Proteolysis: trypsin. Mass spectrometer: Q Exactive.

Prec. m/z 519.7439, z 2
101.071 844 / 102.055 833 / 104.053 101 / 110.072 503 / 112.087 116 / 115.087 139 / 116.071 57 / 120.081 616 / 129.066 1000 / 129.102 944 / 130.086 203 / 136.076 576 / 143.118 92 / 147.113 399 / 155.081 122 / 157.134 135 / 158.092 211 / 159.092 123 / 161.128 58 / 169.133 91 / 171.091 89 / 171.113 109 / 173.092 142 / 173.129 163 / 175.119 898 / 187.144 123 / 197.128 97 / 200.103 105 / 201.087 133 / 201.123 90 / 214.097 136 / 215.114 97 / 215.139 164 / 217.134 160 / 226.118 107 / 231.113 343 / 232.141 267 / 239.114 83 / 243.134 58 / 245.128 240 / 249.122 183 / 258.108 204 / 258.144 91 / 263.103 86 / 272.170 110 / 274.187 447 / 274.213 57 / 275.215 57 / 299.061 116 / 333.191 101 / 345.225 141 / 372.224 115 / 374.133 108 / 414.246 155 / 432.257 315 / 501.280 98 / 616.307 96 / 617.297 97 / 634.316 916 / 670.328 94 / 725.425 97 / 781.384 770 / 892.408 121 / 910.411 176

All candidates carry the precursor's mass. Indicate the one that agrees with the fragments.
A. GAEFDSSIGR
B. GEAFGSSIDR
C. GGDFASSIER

The answer is A. Matching the b and y ions to the spectrum gives 8 for A, 4 for B and 1 for C.

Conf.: 0.99
Peak assignments: {"b_2": 129.066, "y_6": 634.316, "y_1": 175.119, "a_2": 101.071, "imm E": 102.055, "y_7": 781.384, "imm F": 120.081, "y_4": 432.257, "y_2": 232.141, "y_1-NH3": 158.092, "b_3": 258.108, "internal SI-CO": 173.129, "y_4-H2O": 414.246, "internal AE-CO": 173.092, "y_3": 345.225, "internal AE": 201.087, "y_8-H2O": 892.408, "imm R-NH3": 112.087, "internal IG": 171.113, "y_5-H2O": 501.280, "y_2-NH3": 215.114, "y_6-H2O": 616.307, "internal IG-CO": 143.118, "internal SIG": 258.144, "internal SI": 201.123, "internal FD": 263.103}